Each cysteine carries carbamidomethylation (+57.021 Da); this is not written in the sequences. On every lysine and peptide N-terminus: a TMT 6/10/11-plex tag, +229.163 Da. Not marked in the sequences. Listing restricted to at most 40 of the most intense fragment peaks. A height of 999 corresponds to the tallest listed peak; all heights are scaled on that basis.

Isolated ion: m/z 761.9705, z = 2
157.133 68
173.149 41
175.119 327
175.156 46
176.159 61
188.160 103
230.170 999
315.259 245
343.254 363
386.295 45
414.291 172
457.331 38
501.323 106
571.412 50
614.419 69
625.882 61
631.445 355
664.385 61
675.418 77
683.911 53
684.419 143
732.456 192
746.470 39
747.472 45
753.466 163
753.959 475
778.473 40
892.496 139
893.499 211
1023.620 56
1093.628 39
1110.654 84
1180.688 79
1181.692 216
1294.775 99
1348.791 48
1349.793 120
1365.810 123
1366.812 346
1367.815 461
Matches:
  LASYLDKVR 99%
Modifications: only the fixed ones; Elemental formula: C64[13C]8H121N15[15N]2O18; Explained intensity: 46%
Assigned peaks:
175.119,y1
631.445,y3
746.470,y4
1180.688,y8
343.254,b1
414.291,b2
501.323,b3
664.385,b4
892.496,b6
614.419,y3-NH3
315.259,a1
386.295,a2
230.170,whole tag

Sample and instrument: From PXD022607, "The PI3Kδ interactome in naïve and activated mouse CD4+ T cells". The analysed material came from Mus musculus. The sample: material: CD4+ T cell blasts; extract: streptavidin affinity purification; mixed: p110δ-AviTag vs control pull-down, unstimulated vs TCR-stimulated. The proteins were cleaved with trypsin. The spectra come from Q Exactive Plus, and fragmentation was by HCD.